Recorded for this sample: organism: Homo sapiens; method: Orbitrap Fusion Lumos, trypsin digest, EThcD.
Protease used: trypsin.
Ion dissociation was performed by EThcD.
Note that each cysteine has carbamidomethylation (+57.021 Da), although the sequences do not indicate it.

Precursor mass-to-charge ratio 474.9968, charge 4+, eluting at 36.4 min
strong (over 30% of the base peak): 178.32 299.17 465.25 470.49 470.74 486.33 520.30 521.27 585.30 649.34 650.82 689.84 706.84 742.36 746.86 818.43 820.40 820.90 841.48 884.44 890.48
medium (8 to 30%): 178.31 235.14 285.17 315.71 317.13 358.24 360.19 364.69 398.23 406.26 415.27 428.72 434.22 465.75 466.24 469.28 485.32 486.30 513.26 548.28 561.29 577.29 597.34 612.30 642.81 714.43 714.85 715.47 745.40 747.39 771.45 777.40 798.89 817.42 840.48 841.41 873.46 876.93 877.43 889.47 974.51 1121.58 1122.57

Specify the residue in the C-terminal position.
K, lysine.

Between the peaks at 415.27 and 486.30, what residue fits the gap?
For a gap of 71.03, the match is alanine (A), with residue mass 71.04.

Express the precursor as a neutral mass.
1895.958 Da; that is (m/z − 1.00728) times 4.

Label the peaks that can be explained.
650.82 is y10^2, 689.84 is c12^2, 470.74 is y7^2, 649.34 is z5, 746.86 is c13^2, 706.84 is z11^2, 299.17 is b6^2, 520.30 is z4, 884.44 is c15^2, 820.90 is c14^2+i, 585.30 is y9^2, 521.27 is y8^2, 470.49 is p-18^4, 742.36 is z12^2, 820.40 is c14^2, 714.85 is y11^2, 486.30 is c5, 577.29 is z9^2, 597.34 is b6, 364.69 is b7^2, 406.26 is z3, 974.51 is c9, 415.27 is c4, 642.81 is z10^2, 745.40 is c7, 513.26 is z8^2, 873.46 is c8, 841.41 is z14^2, 469.28 is b5, 877.43 is z15^2+i, 561.29 is c10^2, 235.14 is b5^2, 876.93 is z15^2, 1121.58 is c10, 428.72 is b8^2, 798.89 is y13^2, 434.22 is y10^3, 777.40 is z6

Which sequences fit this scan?
KATPAQMQTFQENFKK
Confidence in the match: very strong, 99%

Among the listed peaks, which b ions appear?
b5, b6, b7 and b8.